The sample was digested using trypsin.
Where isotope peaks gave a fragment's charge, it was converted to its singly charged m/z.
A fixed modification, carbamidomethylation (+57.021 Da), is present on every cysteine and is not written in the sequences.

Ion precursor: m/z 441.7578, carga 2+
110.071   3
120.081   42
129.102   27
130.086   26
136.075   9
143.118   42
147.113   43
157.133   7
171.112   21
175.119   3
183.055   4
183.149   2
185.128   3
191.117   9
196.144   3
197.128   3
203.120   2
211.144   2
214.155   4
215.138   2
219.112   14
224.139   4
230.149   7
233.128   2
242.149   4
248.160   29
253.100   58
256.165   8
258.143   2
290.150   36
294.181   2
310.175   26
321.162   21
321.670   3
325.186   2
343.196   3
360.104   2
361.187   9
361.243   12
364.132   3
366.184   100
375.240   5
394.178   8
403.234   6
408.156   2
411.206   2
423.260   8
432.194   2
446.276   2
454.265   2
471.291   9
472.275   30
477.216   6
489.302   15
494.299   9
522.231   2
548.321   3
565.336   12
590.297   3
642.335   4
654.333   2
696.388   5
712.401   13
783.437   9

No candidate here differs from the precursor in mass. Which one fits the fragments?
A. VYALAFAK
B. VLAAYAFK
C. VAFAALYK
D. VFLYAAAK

C. b and y ions with a match: 2 for A, 3 for B, 8 for C and 2 for D.

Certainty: 99%
Peak identities: 147.113 y(1) +K | 310.175 y(2) +Y | 423.260 y(3) +L | 494.299 y(4) +A | 565.336 y(5) +A | 712.401 y(6) +F | 783.437 y(7) +A | 171.112 b(2) +VA | 129.102 y(1)-H2O | 130.086 y(1)-NH3 | 143.118 a(2) | 256.165 int AAL | 290.150 int AFA | 361.187 int AFAA | 403.234 int FAAL | 120.081 immonium F | 136.075 immonium Y